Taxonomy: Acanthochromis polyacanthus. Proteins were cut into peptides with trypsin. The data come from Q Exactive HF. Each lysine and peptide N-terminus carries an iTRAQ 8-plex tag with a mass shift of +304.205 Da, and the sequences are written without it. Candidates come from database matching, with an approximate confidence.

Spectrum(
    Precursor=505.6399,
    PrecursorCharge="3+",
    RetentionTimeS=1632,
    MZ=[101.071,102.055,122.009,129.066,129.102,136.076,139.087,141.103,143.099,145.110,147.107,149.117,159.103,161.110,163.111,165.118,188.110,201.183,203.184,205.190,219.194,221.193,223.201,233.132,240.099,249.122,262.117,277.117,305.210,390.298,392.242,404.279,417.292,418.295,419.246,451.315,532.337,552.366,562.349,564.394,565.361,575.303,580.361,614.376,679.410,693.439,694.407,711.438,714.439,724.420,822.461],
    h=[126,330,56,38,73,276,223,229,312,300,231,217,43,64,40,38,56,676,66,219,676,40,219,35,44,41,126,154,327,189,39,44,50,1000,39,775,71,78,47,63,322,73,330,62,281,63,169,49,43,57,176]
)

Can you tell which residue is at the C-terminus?
Lysine, written K.

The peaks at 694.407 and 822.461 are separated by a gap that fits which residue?
Between the peaks lies a gap of 128.054, matching glutamine (Q), for which the residue mass is 128.059.

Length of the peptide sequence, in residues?
It contains 7 residues.

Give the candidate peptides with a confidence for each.
1. IFEQIEK (very high)

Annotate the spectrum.
101.071 imm(Q) | 102.055 imm(E) | 305.210 intact tag | 390.298 a(1) | 418.295 b(1) | 451.315 y(1) | 562.349 y(2)-H2O | 565.361 b(2) | 580.361 y(2) | 693.439 y(3) | 694.407 b(3) | 822.461 b(4)

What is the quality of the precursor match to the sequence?
Calculated m/z 505.6395 implies an error of +0.9 ppm.

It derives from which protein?
Trifunctional enzyme subunit alpha, mitochondrial (A0A3Q1FE50), residues 126 to 132; number of other genes with the same peptide: 1.